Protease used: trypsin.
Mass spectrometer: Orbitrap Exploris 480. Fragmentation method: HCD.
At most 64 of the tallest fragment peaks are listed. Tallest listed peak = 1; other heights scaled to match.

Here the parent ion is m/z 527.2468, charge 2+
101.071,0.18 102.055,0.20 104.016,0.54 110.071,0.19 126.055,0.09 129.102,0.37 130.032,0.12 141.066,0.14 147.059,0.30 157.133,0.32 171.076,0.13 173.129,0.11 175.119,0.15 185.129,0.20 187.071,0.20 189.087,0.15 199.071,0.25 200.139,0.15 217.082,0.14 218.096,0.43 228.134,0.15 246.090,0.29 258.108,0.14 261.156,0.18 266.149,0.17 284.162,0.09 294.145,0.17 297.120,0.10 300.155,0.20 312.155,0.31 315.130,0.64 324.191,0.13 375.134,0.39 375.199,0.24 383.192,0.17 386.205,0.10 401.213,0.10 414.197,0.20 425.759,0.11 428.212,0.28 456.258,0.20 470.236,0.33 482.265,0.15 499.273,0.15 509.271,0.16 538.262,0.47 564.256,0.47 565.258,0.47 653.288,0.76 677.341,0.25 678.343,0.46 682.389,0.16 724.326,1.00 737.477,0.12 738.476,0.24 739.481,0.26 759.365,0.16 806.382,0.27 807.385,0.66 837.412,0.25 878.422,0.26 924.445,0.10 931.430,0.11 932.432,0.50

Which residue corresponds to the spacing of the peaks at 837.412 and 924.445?
A difference of 87.033 is observed; it matches serine (S), residue mass 87.032.

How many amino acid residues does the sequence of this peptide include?
The peptide has 9 residues.

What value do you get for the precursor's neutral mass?
1052.479 Da = 2 × (m/z − 1.00728).

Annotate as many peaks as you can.
m/z 261.16: y2
m/z 375.20: y3
m/z 538.26: y4
m/z 653.29: y5
m/z 724.33: y6
m/z 837.41: y7
m/z 924.45: y8
m/z 217.08: b2
m/z 129.10: y1-H2O
m/z 199.07: b2-H2O
m/z 312.16: b3-H2O
m/z 383.19: b4-H2O
m/z 102.06: a1
m/z 189.09: a2
m/z 300.16: int(LAD)

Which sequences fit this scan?
ESLADYNNK
Match confidence: almost certain

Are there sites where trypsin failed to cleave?
No missed cleavages.

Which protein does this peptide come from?
Cardiolipin synthase (Amuc_2033, B2UP72), residues 458 to 466.